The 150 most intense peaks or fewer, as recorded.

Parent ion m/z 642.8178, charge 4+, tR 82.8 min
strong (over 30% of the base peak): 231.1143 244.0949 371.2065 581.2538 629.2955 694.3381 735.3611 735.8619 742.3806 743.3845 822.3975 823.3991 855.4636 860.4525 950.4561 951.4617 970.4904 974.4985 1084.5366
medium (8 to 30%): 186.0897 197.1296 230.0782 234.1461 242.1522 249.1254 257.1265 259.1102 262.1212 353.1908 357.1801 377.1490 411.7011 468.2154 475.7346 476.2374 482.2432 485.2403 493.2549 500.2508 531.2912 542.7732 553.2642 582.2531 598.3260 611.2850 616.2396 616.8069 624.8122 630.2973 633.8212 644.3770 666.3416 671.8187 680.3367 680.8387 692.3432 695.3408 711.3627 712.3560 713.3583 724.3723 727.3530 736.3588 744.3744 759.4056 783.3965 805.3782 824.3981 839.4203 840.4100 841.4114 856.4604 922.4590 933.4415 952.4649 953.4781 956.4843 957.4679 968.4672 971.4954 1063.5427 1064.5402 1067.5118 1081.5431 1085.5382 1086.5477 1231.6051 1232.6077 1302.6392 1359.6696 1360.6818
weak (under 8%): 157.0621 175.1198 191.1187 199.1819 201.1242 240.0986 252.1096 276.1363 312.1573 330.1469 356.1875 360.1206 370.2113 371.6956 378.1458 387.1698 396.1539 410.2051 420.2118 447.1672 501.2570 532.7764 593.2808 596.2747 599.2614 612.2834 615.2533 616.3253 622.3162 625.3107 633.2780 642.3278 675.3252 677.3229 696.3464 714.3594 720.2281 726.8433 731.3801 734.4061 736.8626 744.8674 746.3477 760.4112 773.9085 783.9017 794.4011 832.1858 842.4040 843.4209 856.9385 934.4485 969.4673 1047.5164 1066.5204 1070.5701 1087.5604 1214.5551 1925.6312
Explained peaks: 234.1461 y2, 371.2065 y3, 500.2508 y4, 629.2955 y5, 742.3806 y6, 371.6956 y6++, 855.4636 y7, 970.4904 y8, 1084.5366 y9, 542.7732 y9++, 1231.6051 y10, 1302.6392 y11, 1359.6696 y12, 680.3367 y12++, 744.3744 y13++, 599.2614 b5, 840.4100 b7, 968.4672 b8, 1081.5431 b9, 633.8212 b11++, 482.2432 y4-H2O, 611.2850 y5-H2O, 724.3723 y6-H2O, 1066.5204 y9-H2O, 1067.5118 y9-NH3, 671.8187 y12-NH3++, 735.3611 y13-H2O++, 259.1102 b2-H2O, 330.1469 b3-H2O, 581.2538 b5-H2O, 694.3381 b6-H2O, 822.3975 b7-H2O, 411.7011 b7-H2O++, 950.4561 b8-H2O, 475.7346 b8-H2O++, 1063.5427 b9-H2O, 624.8122 b11-H2O++, 249.1254 a2, 186.0897 int AN, 230.0782 int ND, 242.1522 int LQ, 252.1096 int NH, 257.1265 int QQ, 262.1212 int FN, 276.1363 int GAF, 370.2113 int LQQ, 377.1490 int FND, 378.1458 int EEH-H2O, 396.1539 int EEH, 493.2549 int NHLQ, 476.2374 b8-H2O++ M+1, 501.2570 y4 M+1, 582.2531 b5-H2O M+1, 612.2834 y5-H2O M+1, 625.3107 b11-H2O++ M+1, 630.2973 y5 M+1, 680.8387 y12++ M+1, 695.3408 b6-H2O M+1, 696.3464 b6-H2O M+2, 735.8619 y13-H2O++ M+1, 736.3588 y13-H2O++ M+2, 736.8626 y13-H2O++ M+3, 743.3845 y6 M+1, 823.3991 b7-H2O M+1, 824.3981 b7-H2O M+2, 841.4114 b7 M+1, 856.4604 y7 M+1, 951.4617 b8-H2O M+1, 952.4649 b8-H2O M+2, 969.4673 b8 M+1, 971.4954 y8 M+1, 1064.5402 b9-H2O M+1, 1085.5382 y9 M+1, 1086.5477 y9 M+2, 1087.5604 y9 M+3, 1232.6077 y10 M+1, 1360.6818 y12 M+1
Potential peptides:
1. EFANHLQQLQGAFNDLIEEHSK (0.99)
PTMs: none; Share of listed intensity explained: 68%; Bonds covered: 15 of 21; Stretches of unproven order: E1-H5, L6-Q7, S21-K22

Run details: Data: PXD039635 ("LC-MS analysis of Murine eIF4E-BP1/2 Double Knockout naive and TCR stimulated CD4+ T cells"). This sample is of Mus musculus origin. Conditions of this sample: material: CD4+ T cells. Digested with trypsin. Instrument: Orbitrap Fusion.